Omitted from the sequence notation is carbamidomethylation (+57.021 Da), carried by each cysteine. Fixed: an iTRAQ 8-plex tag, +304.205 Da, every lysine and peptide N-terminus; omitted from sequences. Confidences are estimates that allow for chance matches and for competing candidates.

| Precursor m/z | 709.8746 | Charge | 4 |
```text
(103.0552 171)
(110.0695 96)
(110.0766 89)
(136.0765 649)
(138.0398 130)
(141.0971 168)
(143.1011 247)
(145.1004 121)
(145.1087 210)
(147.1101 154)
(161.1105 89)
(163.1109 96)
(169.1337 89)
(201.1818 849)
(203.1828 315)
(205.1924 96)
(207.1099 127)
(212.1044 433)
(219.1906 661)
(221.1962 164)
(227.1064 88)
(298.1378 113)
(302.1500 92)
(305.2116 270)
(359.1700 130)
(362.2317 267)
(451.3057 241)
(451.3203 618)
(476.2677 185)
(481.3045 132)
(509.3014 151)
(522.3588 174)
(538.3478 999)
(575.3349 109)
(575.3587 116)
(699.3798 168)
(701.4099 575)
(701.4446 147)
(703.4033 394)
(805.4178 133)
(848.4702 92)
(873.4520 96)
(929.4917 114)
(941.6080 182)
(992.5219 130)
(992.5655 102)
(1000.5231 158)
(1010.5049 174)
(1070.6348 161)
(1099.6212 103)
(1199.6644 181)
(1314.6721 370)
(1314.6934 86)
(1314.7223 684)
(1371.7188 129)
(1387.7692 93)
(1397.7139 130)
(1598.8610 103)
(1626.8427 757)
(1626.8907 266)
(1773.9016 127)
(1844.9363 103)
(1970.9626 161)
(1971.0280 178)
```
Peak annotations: 136.08 = immonium Y | 305.21 = tag ion | 359.17 = int(PNF) | 362.23 = b1 | 451.32 = y1 | 481.30 = a2 | 509.30 = b2 | 538.35 = y2 | 699.38 = b7-H2O++ | 701.41 = y3 | 805.42 = b9-NH3++ | 848.47 = y4 | 941.61 = b3 | 992.52 = y6 | 1070.63 = b4 | 1199.66 = b5 | 1314.72 = b6 | 1397.71 = b7-H2O | 1598.86 = a9 | 1626.84 = b9 | 1773.90 = b10 | 1844.94 = b11 | 1971.03 = b13-H2O
Best candidate: GFKEEDTPNFAGSFYSK (confidence 99%)
Chemical formula: C109[13C]21H194N29[15N]3O38 | Theoretical neutral mass: 2835.4847 Da | Bond coverage: 13 of 16 | Neutral mass: 2835.469 Da | Order not shown by the fragments: T7-N9, G12-S13

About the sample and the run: The sample was prepared from Arachis hypogaea. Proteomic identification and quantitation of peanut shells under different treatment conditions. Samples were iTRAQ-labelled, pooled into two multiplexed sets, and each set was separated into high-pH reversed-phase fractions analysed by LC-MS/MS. The sample: run type: fraction series; material: shell; extract: high-pH reversed-phase peptide fraction; itraq channels: mixed treatment conditions. The enzyme used for digestion was trypsin. MS used: TripleTOF 5600.